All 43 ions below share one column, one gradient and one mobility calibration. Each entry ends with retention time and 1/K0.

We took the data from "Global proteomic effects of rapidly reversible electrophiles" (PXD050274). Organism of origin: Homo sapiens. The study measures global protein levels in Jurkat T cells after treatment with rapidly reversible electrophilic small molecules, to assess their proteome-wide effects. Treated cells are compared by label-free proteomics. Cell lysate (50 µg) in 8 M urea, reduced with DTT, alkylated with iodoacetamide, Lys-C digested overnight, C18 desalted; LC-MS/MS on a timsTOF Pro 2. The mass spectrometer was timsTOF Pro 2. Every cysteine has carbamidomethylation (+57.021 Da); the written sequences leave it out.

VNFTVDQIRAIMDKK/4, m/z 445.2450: 36.3 min, 1/K0 0.710
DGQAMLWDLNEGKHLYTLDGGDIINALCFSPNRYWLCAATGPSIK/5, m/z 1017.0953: 50.4 min, 1/K0 1.120
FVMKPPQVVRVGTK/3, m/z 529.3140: 27.9 min, 1/K0 0.845
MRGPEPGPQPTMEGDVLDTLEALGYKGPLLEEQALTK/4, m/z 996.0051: 50.0 min, 1/K0 0.994
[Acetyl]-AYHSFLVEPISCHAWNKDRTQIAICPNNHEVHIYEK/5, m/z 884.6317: 34.5 min, 1/K0 1.042
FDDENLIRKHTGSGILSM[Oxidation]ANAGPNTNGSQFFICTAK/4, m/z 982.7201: 43.4 min, 1/K0 0.906
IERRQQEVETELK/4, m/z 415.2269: 18.0 min, 1/K0 0.740
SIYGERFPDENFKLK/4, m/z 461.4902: 30.8 min, 1/K0 0.768
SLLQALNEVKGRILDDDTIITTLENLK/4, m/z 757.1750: 54.1 min, 1/K0 0.978
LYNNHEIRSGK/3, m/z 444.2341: 14.2 min, 1/K0 0.719
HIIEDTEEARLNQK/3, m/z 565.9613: 20.5 min, 1/K0 0.841
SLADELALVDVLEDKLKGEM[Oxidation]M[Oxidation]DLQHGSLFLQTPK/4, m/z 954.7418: 51.9 min, 1/K0 1.091
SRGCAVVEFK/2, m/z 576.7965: 21.8 min, 1/K0 0.890
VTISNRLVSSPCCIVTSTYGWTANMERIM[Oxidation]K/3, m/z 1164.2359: 40.2 min, 1/K0 1.263
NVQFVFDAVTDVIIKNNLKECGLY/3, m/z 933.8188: 52.5 min, 1/K0 0.992
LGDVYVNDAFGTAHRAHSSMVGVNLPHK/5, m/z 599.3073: 28.5 min, 1/K0 0.905
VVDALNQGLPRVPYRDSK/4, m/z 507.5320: 29.1 min, 1/K0 0.806
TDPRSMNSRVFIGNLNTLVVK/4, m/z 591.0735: 36.9 min, 1/K0 0.850
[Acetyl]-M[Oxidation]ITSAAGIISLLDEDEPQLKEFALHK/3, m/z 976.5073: 52.2 min, 1/K0 1.132
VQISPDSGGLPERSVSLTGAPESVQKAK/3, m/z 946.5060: 29.4 min, 1/K0 1.144
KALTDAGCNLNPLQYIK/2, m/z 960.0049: 37.7 min, 1/K0 1.125
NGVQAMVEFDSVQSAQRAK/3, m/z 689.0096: 31.0 min, 1/K0 0.938
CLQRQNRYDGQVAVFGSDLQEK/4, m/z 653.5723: 28.3 min, 1/K0 0.899
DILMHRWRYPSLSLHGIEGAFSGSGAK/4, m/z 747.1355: 38.7 min, 1/K0 0.933
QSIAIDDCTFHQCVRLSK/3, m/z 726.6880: 28.8 min, 1/K0 0.902
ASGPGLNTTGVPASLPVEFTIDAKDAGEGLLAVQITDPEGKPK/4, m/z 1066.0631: 47.6 min, 1/K0 1.241
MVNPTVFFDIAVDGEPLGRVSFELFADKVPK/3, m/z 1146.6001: 55.1 min, 1/K0 1.154
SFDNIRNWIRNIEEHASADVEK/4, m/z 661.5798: 43.8 min, 1/K0 0.901
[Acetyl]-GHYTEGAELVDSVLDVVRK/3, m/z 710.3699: 46.4 min, 1/K0 0.960
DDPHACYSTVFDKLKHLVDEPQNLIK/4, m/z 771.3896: 43.5 min, 1/K0 0.943
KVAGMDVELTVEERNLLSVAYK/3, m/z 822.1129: 40.4 min, 1/K0 1.035
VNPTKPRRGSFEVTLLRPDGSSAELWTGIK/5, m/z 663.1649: 35.0 min, 1/K0 0.935
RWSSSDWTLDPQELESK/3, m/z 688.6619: 36.3 min, 1/K0 0.831
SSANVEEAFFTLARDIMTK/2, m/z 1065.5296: 54.5 min, 1/K0 1.259
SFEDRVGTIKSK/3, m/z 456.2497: 20.3 min, 1/K0 0.725
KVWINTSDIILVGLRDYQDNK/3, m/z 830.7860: 41.9 min, 1/K0 1.039
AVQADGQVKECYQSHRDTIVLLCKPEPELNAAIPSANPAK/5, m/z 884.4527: 32.0 min, 1/K0 1.053
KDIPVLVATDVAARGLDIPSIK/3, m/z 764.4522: 41.6 min, 1/K0 0.986
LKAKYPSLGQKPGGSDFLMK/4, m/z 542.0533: 27.6 min, 1/K0 0.888
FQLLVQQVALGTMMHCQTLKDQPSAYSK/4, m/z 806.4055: 41.0 min, 1/K0 0.969
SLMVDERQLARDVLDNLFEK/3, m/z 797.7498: 48.3 min, 1/K0 0.943
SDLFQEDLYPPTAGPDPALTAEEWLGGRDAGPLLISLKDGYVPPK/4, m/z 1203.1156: 51.1 min, 1/K0 1.001
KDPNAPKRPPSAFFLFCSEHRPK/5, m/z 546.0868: 27.5 min, 1/K0 0.859